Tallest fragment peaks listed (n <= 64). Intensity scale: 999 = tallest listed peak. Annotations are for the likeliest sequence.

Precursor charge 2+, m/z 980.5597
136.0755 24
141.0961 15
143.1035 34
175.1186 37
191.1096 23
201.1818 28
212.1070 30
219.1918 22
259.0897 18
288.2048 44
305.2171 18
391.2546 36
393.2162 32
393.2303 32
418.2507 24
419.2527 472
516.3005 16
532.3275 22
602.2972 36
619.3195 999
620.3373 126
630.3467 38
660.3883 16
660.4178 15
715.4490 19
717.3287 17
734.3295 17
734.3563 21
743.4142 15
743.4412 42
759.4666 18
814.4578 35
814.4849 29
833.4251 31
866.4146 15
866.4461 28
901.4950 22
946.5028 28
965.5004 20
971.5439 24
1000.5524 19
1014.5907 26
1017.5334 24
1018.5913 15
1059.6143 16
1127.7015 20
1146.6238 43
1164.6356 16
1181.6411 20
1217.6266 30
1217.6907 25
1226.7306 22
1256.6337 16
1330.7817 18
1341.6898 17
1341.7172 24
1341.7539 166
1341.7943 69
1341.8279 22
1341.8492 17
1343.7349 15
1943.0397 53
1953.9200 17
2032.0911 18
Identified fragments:
  175.1186 y1
  393.2303 y3
  619.3195 y5
  734.3563 y6
  833.4251 y7
  946.5028 y8
  1146.6238 y10
  419.2527 b1
  516.3005 b2
  630.3467 b3
  743.4412 b4
  814.4849 b5
  901.4950 b6
  1014.5907 b7
  1226.7306 b9
  1341.7539 b10
  602.2972 y5-NH3
  717.3287 y6-NH3
  391.2546 a1
  971.5439 parent-H2O 2+
ID: (itraq8)-NPNLASLIVDPEFAR (confidence 0.99)
Chemical formula: C81[13C]7H142N23[15N]O26 | Monoisotopic mass: 1959.0732 Da | Precursor error: +16.1 ppm | Matched intensity: 65% | Observed mass: 1959.105 Da | Order not fixed by the main ion series: P11-E12, F13-A14

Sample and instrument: The sample under study is from Arachis hypogaea. Peptides were produced with trypsin as the protease. The peptides were measured on TripleTOF 5600.